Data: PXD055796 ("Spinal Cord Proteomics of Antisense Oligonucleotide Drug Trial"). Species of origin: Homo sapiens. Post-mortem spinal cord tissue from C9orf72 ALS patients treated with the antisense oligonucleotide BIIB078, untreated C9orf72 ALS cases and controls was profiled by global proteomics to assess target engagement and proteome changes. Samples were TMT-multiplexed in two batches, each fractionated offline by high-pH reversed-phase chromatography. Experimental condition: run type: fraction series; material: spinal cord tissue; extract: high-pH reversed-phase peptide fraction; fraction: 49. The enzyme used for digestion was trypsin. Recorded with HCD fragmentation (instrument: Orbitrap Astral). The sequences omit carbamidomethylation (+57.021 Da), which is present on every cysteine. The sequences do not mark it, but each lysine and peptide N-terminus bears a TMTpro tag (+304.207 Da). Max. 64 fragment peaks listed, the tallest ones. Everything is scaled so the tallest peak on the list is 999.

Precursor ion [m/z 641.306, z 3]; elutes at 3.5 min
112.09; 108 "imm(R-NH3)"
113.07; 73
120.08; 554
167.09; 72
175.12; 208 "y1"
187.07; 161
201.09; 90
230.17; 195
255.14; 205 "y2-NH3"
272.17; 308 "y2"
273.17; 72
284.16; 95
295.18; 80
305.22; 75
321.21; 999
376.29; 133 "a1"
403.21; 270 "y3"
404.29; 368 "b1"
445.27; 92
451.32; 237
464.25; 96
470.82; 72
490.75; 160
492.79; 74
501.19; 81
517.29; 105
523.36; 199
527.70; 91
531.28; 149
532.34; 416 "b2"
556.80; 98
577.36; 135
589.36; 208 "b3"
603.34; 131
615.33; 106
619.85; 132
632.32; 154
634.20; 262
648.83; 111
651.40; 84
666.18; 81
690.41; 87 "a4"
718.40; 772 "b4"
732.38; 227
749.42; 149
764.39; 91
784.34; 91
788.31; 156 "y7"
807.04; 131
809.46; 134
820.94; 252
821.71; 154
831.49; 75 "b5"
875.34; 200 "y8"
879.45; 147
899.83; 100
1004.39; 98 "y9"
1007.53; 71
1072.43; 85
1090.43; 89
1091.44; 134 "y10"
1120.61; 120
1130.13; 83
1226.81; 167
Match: VQGELSESN(-nh3)CGAMPR - medium